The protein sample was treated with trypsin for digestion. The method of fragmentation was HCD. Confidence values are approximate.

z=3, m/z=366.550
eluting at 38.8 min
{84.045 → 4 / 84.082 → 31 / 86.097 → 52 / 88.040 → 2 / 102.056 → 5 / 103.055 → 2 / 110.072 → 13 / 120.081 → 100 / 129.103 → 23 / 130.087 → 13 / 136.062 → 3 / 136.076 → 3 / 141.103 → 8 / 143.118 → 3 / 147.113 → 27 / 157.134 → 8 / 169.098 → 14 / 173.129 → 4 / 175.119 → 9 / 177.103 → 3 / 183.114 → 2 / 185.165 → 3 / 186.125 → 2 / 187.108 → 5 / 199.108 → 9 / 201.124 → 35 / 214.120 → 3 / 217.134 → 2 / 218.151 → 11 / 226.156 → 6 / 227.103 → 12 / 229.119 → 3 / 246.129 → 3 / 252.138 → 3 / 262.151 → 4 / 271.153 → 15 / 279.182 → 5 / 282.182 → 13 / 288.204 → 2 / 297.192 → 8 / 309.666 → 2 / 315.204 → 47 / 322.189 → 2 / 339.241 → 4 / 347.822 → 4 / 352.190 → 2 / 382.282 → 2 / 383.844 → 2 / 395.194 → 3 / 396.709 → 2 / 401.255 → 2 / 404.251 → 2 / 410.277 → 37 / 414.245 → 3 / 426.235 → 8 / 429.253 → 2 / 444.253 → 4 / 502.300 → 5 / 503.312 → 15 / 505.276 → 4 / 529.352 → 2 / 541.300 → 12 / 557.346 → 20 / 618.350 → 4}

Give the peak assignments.
m/z 147.113: y1 +K
m/z 218.151: y2 +A
m/z 315.204: y3 +P
m/z 541.300: y5 +PE
m/z 271.153: y5^2
m/z 226.156: b2 +KP
m/z 297.192: b3 +A
m/z 410.277: b4 +L
m/z 557.346: b5 +F
m/z 129.103: y1-H2O
m/z 130.087: y1-NH3
m/z 201.124: y2-NH3
m/z 426.235: y4-H2O
m/z 262.151: y5-H2O^2
m/z 279.182: b3-H2O
m/z 382.282: a4
m/z 529.352: a5
m/z 141.103: internal-PA-CO
m/z 169.098: internal-PA
m/z 199.108: internal-PE-CO
m/z 227.103: internal-PE
m/z 282.182: internal-PAL
m/z 395.194: internal-PEPA
m/z 429.253: internal-PALF
m/z 84.045: imm. E-H2O
m/z 84.082: imm. K-NH3
m/z 86.097: imm. L/I
m/z 102.056: imm. E
m/z 120.081: imm. F

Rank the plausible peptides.
KPALFPEPAK
Estimated confidence: 99%

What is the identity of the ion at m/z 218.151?
m/z 218.151: y2, the last 2 residues (AK), charge 1+.

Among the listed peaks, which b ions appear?
b2, b3, b4 and b5.

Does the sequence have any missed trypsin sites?
No.